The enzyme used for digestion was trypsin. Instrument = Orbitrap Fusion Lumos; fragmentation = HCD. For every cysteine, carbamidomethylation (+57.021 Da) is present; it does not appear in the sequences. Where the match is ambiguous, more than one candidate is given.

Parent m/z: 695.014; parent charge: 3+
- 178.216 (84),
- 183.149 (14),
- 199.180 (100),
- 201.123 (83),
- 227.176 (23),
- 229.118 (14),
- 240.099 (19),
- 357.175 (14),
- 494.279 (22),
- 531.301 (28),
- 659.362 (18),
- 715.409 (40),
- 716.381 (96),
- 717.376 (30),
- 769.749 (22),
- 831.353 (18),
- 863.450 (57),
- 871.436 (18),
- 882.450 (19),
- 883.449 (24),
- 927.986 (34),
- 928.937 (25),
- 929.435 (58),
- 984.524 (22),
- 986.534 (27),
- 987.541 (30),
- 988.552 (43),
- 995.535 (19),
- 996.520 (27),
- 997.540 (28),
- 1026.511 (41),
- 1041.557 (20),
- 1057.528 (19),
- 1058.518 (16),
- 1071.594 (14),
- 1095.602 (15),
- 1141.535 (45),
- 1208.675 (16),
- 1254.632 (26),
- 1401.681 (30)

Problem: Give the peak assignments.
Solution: 531.301 -> y3; 659.362 -> y4; 716.381 -> y5; 863.450 -> y6; 1026.511 -> y7; 1141.535 -> y8; 1254.632 -> y9; 1401.681 -> y10; 928.937 -> y15++; 227.176 -> b2; 1057.528 -> b10; 199.180 -> a2

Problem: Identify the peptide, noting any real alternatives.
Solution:
1. LIGPDGEFLDYFGQNK[+114.0429]R (secure)

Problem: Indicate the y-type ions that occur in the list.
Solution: y3, y4, y5, y6, y7, y8, y9, y10 and y15.

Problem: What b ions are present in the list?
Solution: b2 and b10.

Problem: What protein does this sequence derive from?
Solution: Protein SCO1 homolog, mitochondrial (SCO1, O75880), residues 266 to 282.